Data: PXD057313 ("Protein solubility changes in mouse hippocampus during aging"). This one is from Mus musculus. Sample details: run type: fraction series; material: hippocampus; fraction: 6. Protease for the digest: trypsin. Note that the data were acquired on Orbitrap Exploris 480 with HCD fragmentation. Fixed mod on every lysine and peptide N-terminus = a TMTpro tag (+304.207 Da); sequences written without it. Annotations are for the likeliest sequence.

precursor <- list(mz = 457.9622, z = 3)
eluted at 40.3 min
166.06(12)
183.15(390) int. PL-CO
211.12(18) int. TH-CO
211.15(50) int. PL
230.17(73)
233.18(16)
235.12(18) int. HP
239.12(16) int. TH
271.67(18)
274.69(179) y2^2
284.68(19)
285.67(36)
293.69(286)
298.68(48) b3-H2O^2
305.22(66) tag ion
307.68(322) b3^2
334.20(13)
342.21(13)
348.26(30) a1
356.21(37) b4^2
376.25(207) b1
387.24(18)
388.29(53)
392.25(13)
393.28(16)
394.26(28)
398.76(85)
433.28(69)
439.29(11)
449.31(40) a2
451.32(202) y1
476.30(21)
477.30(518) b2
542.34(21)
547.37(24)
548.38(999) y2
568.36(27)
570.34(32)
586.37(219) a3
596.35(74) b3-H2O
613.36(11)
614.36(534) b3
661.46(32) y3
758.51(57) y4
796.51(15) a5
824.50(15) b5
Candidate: ATHPLPK
Assignment confidence: 0.99
Modifications: only the fixed ones
Elemental formula: C51[13C]14H108N12[15N]4O15
Monoisotopic mass: 1370.8531 Da
Error: +8.5 ppm
Share of listed intensity explained: 82%
Observed mass: 1370.865 Da
Stretches of unproven order: none